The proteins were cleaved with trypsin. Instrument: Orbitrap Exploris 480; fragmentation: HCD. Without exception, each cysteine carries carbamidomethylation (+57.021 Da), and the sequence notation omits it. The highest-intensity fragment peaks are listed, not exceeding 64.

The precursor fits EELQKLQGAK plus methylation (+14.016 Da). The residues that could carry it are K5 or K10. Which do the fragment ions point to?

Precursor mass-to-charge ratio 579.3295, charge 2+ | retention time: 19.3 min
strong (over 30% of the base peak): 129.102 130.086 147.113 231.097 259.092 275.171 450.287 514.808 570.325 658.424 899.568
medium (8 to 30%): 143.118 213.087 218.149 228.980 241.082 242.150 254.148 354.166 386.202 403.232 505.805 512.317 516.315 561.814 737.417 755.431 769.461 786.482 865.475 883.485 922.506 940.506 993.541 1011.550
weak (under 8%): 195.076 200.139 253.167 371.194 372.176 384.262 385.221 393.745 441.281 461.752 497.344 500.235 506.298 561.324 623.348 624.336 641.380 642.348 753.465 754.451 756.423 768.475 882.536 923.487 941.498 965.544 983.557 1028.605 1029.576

It is on K5, making the peptide EELQK[Methyl]LQGAK. ion(s): y1 at 147.113, y3 at 275.171 and b6 at 755.431 | fits: K5 | does not fit: K10.

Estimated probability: 90%
Fragment assignments:
570.325  precursor-H2O++
147.113  y1
450.287  y8++
129.102  y1-H2O
259.092  b2
130.086  y1-NH3
899.568  y8
275.171  y3
231.097  a2
658.424  y6
514.808  y9++
786.482  y7
241.082  b2-H2O
755.431  b6
218.149  y2
737.417  b6-H2O
883.485  b7
1011.550  b9
769.461  y7-NH3
403.232  y4
516.315  y5
354.166  b3-H2O
386.202  y4-NH3
505.805  y9-H2O++
940.506  b8
922.506  b8-H2O
242.150  LQ internal
993.541  b9-H2O
865.475  b7-H2O
512.317  QK[Methyl]LQ internal
624.336  b5-H2O
393.745  y7++
642.348  b5
983.557  a9
385.221  y4-H2O
500.235  b4
372.176  b3
461.752  b8-H2O++
923.487  b8-NH3
384.262  LQK[Methyl] internal
441.281  K[Methyl]LQG internal
1028.605  y9
200.139  y2-H2O
882.536  y8-NH3
506.298  y9-NH3++
371.194  ELQ internal
497.344  LQK[Methyl]L internal